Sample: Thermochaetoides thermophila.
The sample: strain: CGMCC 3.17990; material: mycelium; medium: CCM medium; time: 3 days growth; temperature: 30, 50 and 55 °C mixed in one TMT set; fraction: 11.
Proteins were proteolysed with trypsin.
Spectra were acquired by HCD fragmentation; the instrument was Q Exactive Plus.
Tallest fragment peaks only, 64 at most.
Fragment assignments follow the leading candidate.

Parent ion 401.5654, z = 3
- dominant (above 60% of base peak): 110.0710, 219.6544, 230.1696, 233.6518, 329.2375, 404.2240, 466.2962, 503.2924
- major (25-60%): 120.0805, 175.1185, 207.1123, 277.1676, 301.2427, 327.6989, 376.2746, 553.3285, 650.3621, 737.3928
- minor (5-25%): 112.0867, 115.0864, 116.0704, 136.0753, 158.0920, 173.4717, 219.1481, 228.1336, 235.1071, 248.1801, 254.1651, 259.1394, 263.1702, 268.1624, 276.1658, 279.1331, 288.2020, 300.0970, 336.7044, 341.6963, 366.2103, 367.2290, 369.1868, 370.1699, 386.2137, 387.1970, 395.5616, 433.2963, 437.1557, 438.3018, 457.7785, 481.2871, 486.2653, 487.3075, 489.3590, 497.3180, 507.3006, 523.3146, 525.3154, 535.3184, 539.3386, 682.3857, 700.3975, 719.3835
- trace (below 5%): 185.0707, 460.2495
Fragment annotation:
- y1 +R, 175.12
- y2 +T, 276.17
- y3 +Q, 404.22
- y4 +V, 503.29
- y5 +F, 650.36
- y6 +S, 737.39
- b1 +(+229.16)-V, 329.24
- b2 +H, 466.30
- b2 2+, 233.65
- b3 +S, 553.33
- b3 2+, 277.17
- b4 +F, 700.40
- y1-NH3, 158.09
- y2-NH3, 259.14
- y3-H2O, 386.21
- y3-NH3, 387.20
- y4-NH3, 486.27
- y6-H2O, 719.38
- b3-H2O, 535.32
- b3-H2O 2+, 268.16
- b4-H2O, 682.39
- b4-H2O 2+, 341.70
- a1, 301.24
- a2, 438.30
- parent-H2O 3+, 395.56
- SF-CO internal, 207.11
- VQ internal, 228.13
- SF internal, 235.11
- immonium H, 110.07
- immonium R-NH3, 112.09
- immonium F, 120.08
- tag ion, 230.17
Proposed peptide: (+229.16)-VHSFVQTR
How sure: 0.99
Modifications: a TMT 6/10/11-plex tag on the N-terminus; Calculated monoisotopic mass: 1201.6770 Da; Intensity explained: 72%; Bonds covered: 7 of 7; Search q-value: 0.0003; From protein: Uncharacterized protein (CTHT_0066800, G0SGL9); Protein's organism: Chaetomium thermophilum; Neutral mass: 1201.674 Da; Order not shown by the fragments: none